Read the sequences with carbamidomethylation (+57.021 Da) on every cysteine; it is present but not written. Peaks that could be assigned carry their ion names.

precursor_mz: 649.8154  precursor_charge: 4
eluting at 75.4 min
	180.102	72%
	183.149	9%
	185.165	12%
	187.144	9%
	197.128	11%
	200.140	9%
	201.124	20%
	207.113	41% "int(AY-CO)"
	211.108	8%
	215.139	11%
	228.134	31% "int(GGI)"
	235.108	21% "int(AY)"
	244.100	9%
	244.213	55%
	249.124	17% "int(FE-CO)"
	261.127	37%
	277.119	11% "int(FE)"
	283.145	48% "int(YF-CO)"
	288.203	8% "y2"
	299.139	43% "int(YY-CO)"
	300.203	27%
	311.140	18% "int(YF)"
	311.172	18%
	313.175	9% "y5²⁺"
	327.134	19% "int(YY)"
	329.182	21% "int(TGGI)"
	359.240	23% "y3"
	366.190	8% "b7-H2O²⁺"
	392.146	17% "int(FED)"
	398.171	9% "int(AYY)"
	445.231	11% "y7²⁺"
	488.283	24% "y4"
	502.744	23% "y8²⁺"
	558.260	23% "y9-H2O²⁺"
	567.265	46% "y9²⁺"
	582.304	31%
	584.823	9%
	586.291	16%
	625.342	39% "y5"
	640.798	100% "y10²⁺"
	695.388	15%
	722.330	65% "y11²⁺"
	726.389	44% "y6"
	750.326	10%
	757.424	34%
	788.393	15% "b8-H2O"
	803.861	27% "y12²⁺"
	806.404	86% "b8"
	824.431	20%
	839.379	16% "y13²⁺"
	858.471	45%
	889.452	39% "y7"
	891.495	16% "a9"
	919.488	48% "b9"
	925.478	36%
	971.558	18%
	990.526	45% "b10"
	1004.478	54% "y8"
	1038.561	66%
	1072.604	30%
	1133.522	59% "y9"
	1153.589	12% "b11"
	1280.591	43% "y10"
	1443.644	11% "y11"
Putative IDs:
#1 KLYEGTGGIAYYFEDYTHEALR (prob. 0.99)
Modifications: none; Calculated monoisotopic mass: 2595.2282 Da; Share of listed intensity explained: 65%; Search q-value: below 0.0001; Source protein: Protein transport protein SEC23 (EHI_008730, A0A8U0WPW4); Position in protein: 327-348; Taxon: Entamoeba histolytica; Observed mass: 2595.232 Da
Looks chimeric with: LM(+15.99)LTEIPYFR (2+, m/z 649.85): b2 261.127, y4 582.304, y5 695.388, y6 824.431, y7 925.478, y8 1038.561

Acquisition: Taxon: Entamoeba histolytica HM-1:IMSS. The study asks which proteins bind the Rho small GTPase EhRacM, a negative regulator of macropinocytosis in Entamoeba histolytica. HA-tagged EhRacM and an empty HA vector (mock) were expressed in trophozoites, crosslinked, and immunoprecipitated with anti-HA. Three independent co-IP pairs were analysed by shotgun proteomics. The peptides result from digestion with trypsin. Source instrument: Orbitrap Fusion Lumos.